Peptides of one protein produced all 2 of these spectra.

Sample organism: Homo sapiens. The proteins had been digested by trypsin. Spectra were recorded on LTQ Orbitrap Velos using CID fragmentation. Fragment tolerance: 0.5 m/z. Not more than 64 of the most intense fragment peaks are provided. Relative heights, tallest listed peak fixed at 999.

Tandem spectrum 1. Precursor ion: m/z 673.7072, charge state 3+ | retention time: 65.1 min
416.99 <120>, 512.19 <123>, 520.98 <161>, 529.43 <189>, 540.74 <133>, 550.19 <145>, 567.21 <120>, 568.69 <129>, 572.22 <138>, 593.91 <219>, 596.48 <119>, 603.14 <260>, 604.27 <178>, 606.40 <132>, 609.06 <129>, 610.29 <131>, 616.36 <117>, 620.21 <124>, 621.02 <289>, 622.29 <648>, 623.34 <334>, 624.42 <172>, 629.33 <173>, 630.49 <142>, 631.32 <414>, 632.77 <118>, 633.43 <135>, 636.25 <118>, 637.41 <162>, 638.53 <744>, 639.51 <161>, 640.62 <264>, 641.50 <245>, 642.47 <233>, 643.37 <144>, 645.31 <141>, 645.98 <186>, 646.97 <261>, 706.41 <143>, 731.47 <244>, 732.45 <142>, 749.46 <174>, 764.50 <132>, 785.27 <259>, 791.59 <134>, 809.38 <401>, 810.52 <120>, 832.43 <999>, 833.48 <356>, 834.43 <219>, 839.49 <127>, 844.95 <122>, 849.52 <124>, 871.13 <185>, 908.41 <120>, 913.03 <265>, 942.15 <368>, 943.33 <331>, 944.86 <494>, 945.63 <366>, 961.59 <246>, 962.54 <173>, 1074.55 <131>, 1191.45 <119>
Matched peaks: {"y6": 622.29, "y8 +PI": 832.43, "y10 +IE": 1074.55, "y15^2": 849.52, "y17^2 +GQ": 942.15, "b5": 550.19, "b7 +C[+57.0215]V": 809.38, "y6 isotope": 623.34, "b7 isotope": 810.52, "y8 isotope": 833.48}
Proposed sequence: K[+8.0142]GQEVC[+57.0215]VK[+8.0142]IEPIPGESPK[+8.0142]
Match probability: 99%
Other possibilities: none

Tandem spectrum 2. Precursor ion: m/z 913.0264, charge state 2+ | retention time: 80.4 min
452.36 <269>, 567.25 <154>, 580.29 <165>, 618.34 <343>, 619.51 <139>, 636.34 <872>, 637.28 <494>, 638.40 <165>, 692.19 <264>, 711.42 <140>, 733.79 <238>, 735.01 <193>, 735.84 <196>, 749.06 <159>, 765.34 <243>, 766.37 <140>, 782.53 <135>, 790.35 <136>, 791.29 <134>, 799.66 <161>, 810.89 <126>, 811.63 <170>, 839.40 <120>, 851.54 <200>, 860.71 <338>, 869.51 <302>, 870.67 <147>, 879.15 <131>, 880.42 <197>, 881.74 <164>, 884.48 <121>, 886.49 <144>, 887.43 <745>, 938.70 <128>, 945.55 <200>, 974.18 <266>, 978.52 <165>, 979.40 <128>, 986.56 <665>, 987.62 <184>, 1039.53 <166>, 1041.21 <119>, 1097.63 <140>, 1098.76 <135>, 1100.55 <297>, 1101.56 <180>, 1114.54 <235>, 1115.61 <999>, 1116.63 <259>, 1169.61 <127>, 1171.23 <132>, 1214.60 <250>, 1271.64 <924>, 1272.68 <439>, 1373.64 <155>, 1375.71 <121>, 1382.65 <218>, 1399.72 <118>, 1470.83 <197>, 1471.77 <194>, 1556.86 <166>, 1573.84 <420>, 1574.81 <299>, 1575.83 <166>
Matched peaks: {"y4": 452.36, "y5 +D": 567.25, "y7 +SK[+8.0142]": 790.35, "y8 +P": 887.43, "y9 +V": 986.56, "y10 +E": 1115.61, "y11 +V": 1214.60, "y12 +G": 1271.64, "y12^2": 636.34, "y13 +Q": 1399.72, "y14 +A": 1470.83, "y14^2": 735.84, "b8": 839.40, "b9 +V": 938.70, "b13": 1373.64, "b15 +SL": 1573.84, "y10-18": 1097.63, "y13-17": 1382.65, "b15-17": 1556.86, "y9 isotope": 987.62, "y10 isotope": 1116.63, "y12 isotope": 1272.68, "y14 isotope": 1471.77, "b15 isotope": 1574.81}
Proposed sequence: LLQAQGVEVPSK[+8.0142]DSLPK[+8.0142]
Match probability: 99%
Other possibilities: none

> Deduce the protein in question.
Eukaryotic translation initiation factor 5B (EIF5B, O60841).

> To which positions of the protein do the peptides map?
LLQAQGVEVPSKDSLPK (425-441), KGQEVCVKIEPIPGESPK (1153-1170).

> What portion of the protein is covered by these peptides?
In residues: 35 of 1220, or 3%.